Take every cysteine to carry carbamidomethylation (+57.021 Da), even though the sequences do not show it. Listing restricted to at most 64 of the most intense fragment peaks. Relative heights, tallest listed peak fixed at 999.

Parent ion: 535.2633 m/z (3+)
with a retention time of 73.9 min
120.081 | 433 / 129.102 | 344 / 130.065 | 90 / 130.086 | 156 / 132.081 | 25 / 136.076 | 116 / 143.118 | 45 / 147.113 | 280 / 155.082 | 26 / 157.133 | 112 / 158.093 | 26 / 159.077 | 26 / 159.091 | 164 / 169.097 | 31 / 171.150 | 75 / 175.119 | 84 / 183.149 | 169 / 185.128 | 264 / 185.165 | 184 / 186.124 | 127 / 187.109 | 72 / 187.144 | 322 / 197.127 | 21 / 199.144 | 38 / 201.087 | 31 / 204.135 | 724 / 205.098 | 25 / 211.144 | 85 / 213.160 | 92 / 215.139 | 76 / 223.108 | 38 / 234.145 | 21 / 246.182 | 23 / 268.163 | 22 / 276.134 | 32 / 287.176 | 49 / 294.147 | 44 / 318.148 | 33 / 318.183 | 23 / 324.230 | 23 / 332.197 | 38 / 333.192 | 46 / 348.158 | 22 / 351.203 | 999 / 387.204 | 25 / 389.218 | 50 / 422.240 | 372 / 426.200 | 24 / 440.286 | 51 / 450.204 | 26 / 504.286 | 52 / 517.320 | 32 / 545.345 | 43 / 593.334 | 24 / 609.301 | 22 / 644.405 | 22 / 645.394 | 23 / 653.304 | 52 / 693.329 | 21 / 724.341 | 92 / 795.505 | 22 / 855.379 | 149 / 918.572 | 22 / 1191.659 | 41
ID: KPGYYWSEAEFVK
How sure: fairly confident
Elemental formula: C78H106N16O21
Explained intensity: 24%
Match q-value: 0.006
Protein match: Deoxyguanosinetriphosphate triphosphohydrolase (dgt, B4EUF1)
Order not shown by the fragments: K1-Y5, W6-E8, A9-E10
What each peak is: 120.081: imm F, 129.102: y1-18, 147.113: y1, 159.091: imm W, 130.086: y1-17, 136.076: imm Y, 504.286: y4-18, 593.334: y5, 246.182: y2, 609.301: b5, 197.127: y3^2

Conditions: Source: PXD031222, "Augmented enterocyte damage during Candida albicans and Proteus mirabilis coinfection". Organisms in this study: Candida albicans and Proteus mirabilis HI4320. The study asks why coinfection of enterocytes with Candida albicans and Proteus mirabilis causes more host cell damage than either microbe alone. For proteomics, P. mirabilis was grown in plain cell culture medium (KBM) or in Candida-conditioned KBM (CCM) for 5 h. Bacterial pellets (proteome) and supernatants (secretome) were analysed to compare hemolysin HpmA abundance. Recorded for this sample: strain: HI4320; medium: KBM cell culture medium; treatment: none (unconditioned medium); time: 5 h. Proteolytic enzyme: trypsin. Recorded on Q Exactive HF.